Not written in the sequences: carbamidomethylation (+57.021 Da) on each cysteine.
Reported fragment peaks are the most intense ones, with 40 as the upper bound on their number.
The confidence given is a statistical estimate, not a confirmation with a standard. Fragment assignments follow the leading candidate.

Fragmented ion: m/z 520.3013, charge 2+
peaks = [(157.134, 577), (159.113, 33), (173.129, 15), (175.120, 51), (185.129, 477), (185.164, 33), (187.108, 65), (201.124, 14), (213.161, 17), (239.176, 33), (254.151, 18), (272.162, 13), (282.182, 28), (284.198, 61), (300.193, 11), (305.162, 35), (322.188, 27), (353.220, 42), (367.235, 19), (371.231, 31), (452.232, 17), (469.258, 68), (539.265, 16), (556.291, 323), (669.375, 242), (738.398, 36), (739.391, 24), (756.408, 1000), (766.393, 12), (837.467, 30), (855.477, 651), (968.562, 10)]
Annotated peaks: 157.134 [a2] | 159.113 [internal VS-28] | 173.129 [internal SL-28] | 175.120 [y1] | 185.129 [b2] | 185.164 [internal LV-28] | 187.108 [internal VS] | 201.124 [internal SL] | 213.161 [internal LV] | 282.182 [internal LVS-18] | 284.198 [b3] | 300.193 [internal LVS] | 305.162 [y2-17] | 322.188 [y2] | 353.220 [b4-18] | 371.231 [b4] | 452.232 [y3-17] | 469.258 [y3] | 539.265 [y4-17] | 556.291 [y4] | 669.375 [y5] | 738.398 [y6-18] | 756.408 [y6] | 837.467 [y7-18] | 855.477 [y7] | 968.562 [y8]
What it could be: {"ALVSLSFFR": "99%"}
Theoretical neutral mass: 1038.5862 Da | Share of listed intensity explained: 97% | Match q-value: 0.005 | Source protein: Insulin receptor (INSR, P06213) | Precursor neutral mass: 1038.588 Da | Cleavage: one end was not made by the enzyme | Stretches of unproven order: none

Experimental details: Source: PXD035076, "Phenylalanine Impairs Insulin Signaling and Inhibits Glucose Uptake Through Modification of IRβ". Material from Homo sapiens was analysed. Conditions of this sample: strain: HepG2; material: cells; genotype: ectopic expression of FLAG-tagged insulin receptor; extract: anti-FLAG immunoprecipitation of insulin receptor, on-bead trypsin digest. Proteins were subjected to digestion with trypsin. The measurements used Orbitrap Fusion Lumos as the mass spectrometer and HCD for fragmentation.